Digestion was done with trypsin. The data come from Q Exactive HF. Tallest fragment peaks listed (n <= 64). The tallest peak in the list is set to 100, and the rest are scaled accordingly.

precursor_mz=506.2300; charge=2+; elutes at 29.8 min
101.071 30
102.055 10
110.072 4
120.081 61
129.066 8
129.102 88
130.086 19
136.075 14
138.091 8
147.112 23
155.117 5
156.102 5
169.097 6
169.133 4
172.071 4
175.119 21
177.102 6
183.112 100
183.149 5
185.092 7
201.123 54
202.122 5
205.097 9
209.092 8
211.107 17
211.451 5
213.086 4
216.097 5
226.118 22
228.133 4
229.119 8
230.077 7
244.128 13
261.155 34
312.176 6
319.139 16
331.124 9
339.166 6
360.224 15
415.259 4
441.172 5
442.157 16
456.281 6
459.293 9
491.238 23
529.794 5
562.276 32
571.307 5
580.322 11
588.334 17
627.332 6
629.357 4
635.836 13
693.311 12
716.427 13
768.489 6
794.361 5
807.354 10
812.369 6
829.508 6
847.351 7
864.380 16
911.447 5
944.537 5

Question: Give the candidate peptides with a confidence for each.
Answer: FGNMAGQMR - 99%

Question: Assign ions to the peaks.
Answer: 120.081 [immonium F]; 562.276 [y5]; 101.071 [immonium Q]; 491.238 [y4]; 175.119 [y1]; 319.139 [b3]; 864.380 [y8]; 693.311 [y6]; 807.354 [y7]; 205.097 [b2]; 847.351 [y8-NH3]; 177.102 [a2]
Probable co-eluting peptide: EVQTNDLKEVVNK/3 at m/z 505.94, with 147.112 [y1]; 229.119 [b2]; 261.155 [y2]; 360.224 [y3]; 459.293 [y4]; 588.334 [y5]; 716.427 [y6]; 829.508 [y7]; 944.537 [y8]